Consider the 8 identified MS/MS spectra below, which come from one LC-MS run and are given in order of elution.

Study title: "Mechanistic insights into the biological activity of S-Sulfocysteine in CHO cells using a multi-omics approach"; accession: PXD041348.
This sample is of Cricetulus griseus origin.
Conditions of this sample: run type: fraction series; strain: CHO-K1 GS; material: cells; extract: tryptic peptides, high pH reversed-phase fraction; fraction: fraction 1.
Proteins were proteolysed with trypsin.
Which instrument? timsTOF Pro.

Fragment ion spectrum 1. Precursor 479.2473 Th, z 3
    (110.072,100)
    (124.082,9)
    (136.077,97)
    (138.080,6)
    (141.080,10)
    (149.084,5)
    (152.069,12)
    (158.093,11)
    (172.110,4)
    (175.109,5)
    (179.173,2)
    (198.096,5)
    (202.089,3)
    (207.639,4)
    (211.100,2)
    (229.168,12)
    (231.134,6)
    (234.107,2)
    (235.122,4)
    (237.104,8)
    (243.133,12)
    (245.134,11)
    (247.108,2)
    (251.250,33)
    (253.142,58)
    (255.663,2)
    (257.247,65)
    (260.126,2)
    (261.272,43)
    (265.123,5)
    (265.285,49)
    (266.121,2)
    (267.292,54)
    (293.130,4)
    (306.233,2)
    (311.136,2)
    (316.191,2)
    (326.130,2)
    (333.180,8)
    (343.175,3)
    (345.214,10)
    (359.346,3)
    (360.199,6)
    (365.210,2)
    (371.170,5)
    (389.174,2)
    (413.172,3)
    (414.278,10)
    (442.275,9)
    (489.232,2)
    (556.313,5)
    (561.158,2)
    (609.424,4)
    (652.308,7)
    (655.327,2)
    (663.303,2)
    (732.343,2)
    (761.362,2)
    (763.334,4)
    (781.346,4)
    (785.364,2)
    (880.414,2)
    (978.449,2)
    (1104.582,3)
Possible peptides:
1) (+304.21)-HNVEYEQGR: 99%
Precursor mass error: +1.7 ppm
Protein match: Protein CTLA-2-beta (I79_023037, G3IGW0)
Order not fixed by the main ion series: Q7-R9
Fragment ions:
  360.199 y3
  489.232 y4
  652.308 y5
  781.346 y6
  880.414 y7
  442.275 b1
  556.313 b2
  158.093 y1-17
  343.175 y3-17
  763.334 y6-18
  414.278 a1
  110.072 immonium H
  136.077 immonium Y

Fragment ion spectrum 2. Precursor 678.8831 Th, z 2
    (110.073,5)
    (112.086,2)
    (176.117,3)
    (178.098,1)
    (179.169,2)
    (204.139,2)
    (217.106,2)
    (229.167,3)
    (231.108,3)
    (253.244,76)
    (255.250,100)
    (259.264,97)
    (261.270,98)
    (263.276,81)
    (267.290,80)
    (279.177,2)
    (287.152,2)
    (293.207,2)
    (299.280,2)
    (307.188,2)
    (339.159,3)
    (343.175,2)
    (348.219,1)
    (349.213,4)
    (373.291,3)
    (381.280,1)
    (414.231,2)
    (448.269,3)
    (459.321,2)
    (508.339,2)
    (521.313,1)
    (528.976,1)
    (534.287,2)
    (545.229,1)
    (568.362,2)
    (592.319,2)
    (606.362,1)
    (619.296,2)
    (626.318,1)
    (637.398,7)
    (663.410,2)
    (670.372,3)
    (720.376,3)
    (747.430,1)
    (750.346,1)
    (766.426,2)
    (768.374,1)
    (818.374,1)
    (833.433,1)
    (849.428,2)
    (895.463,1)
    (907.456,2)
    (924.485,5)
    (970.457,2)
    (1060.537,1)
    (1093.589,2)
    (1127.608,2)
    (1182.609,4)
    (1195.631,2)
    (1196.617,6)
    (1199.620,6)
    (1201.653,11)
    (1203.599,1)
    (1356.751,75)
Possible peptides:
1) (+304.21)-GASAEEGK(+304.21): 90%
Precursor mass error: -1.9 ppm
Order not fixed by the main ion series: G1-A2, S3-A4, G7-K8
Fragment ions:
  508.339 y2
  766.426 y4
  924.485 y6
  720.376 b5
  849.428 b6
  907.456 y6-17
  670.372 precursor-17^2+
  1356.751 precursor

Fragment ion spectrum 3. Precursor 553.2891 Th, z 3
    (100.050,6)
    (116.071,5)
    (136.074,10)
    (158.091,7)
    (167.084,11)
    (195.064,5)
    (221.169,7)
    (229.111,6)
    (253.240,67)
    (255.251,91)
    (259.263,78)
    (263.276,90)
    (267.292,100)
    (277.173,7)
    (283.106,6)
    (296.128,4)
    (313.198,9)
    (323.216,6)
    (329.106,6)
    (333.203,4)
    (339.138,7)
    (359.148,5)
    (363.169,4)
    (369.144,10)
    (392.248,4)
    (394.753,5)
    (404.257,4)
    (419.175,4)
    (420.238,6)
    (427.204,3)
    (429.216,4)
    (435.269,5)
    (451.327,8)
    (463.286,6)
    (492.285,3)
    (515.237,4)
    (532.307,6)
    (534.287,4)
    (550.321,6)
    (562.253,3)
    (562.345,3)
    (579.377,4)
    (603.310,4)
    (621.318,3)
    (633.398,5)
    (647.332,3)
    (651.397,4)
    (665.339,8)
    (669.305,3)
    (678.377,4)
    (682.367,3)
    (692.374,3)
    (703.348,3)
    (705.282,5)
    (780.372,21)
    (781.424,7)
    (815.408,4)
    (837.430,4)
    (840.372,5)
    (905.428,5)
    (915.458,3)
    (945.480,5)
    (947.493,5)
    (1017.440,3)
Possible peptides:
1) (+304.21)-SASDDPSDQK(+304.21): 90%
Precursor mass error: +0.2 ppm
Order not fixed by the main ion series: S7-D8
Fragment ions:
  451.327 y1
  579.377 y2
  781.424 y4
  392.248 b1
  463.286 b2
  550.321 b3
  665.339 b4
  780.372 b5
  562.345 y2-17
  532.307 b3-18
  647.332 b4-18

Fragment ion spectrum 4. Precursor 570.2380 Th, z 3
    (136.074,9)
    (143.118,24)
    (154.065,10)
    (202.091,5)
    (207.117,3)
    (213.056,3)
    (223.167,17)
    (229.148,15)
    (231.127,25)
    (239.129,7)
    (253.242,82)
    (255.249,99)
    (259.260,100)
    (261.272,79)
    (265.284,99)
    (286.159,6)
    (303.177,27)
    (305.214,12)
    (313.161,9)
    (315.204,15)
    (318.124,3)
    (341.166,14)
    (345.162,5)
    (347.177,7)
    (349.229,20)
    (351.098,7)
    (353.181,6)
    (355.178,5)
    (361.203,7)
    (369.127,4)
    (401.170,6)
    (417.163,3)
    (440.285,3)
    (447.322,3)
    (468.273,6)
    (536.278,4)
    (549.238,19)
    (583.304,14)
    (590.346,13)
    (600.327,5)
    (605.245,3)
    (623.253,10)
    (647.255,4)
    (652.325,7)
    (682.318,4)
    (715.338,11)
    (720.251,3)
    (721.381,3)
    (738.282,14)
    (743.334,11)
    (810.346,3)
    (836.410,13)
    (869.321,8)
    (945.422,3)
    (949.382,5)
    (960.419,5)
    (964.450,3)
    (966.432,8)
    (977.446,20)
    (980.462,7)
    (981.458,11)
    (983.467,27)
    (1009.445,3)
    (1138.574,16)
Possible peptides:
1) (+304.21)-YDC(+57.02)PMDNSSC(+57.02)R: 90%
Precursor mass error: -3.2 ppm
Order not fixed by the main ion series: N7-R11
Fragment ions:
  623.253 y5
  738.282 y6
  869.321 y7
  468.273 b1
  583.304 b2
  743.334 b3
  318.124 y2-17
  605.245 y5-18
  440.285 a1
  715.338 a3
  136.074 immonium Y
  305.214 tag ion

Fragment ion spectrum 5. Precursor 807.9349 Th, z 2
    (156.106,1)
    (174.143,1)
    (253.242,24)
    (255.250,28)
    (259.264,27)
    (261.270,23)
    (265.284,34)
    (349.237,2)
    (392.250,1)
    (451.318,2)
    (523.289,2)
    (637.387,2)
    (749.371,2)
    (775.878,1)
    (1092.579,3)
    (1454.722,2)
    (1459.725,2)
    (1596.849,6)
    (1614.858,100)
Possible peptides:
1) (+304.21)-SMPEQTGEK(+304.21): 90%
Precursor mass error: -1.7 ppm
Order not fixed by the main ion series: P3-E4, Q5-T6, G7-E8
Fragment ions:
  451.318 y1
  637.387 y3
  1092.579 y7
  392.250 b1
  523.289 b2
  749.371 b4
  1614.858 precursor

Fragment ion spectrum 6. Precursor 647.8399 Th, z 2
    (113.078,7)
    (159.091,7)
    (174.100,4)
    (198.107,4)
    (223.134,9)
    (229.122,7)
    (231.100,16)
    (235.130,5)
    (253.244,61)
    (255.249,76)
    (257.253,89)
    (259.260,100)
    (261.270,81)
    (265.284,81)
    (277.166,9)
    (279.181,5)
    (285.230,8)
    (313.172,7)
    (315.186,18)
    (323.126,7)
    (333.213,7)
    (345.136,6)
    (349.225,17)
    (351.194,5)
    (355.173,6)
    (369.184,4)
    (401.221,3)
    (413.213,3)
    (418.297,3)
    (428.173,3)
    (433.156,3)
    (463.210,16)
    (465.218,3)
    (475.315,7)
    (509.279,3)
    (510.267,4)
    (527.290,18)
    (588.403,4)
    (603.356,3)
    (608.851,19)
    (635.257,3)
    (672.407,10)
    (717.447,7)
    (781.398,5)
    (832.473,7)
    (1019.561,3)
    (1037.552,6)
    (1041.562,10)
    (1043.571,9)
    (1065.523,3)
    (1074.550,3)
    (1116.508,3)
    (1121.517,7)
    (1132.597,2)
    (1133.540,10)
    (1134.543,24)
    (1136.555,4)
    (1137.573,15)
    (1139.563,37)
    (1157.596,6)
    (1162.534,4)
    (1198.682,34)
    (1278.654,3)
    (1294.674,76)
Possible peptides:
1) (+304.21)-GILEDQC(+57.02)R: 90%
Precursor mass error: -1.5 ppm
Protein match: Probable inactive tRNA-specific adenosine deaminase-like protein 3 isoform X1 (Adat3, A0A9J7GZI0)
Order not fixed by the main ion series: G1-I2, Q6-R8
Fragment ions:
  463.210 y3
  475.315 b2
  588.403 b3
  717.447 b4
  832.473 b5
  345.136 y5-18^2+
  1294.674 precursor

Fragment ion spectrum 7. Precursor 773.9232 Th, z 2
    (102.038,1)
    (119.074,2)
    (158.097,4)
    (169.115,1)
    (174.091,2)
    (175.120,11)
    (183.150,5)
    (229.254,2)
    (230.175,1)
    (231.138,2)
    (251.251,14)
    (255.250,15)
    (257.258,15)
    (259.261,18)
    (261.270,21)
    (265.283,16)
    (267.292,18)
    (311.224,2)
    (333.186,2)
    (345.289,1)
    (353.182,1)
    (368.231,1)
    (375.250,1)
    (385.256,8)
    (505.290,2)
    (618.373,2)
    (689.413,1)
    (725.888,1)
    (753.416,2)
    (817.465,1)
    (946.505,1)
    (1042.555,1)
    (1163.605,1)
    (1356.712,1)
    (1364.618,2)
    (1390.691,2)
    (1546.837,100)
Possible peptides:
1) (+304.21)-AELAQETDPLR: 90%
Precursor mass error: -0.3 ppm
Order not fixed by the main ion series: A1-E2, T7-D8, P9-L10
Fragment ions:
  175.120 y1
  385.256 y3
  1042.555 y9
  505.290 b2
  618.373 b3
  689.413 b4
  817.465 b5
  946.505 b6
  368.231 y3-17
  1546.837 precursor

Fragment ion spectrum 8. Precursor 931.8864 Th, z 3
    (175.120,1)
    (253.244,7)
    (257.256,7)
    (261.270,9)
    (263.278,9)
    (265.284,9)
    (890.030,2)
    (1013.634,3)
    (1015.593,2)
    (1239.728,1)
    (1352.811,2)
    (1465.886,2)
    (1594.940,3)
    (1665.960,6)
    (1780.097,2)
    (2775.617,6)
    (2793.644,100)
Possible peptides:
1) (+304.21)-K(+304.21)FEPEILEAISQNSVVIIR: 90%
Precursor mass error: +2.7 ppm
Order not fixed by the main ion series: K1-E3, P4-E5, S11-I18
Fragment ions:
  175.120 y1
  1015.593 y9
  1013.634 b3
  1239.728 b5
  1352.811 b6
  1465.886 b7
  1594.940 b8
  1665.960 b9
  890.030 b10^2+
  2793.644 precursor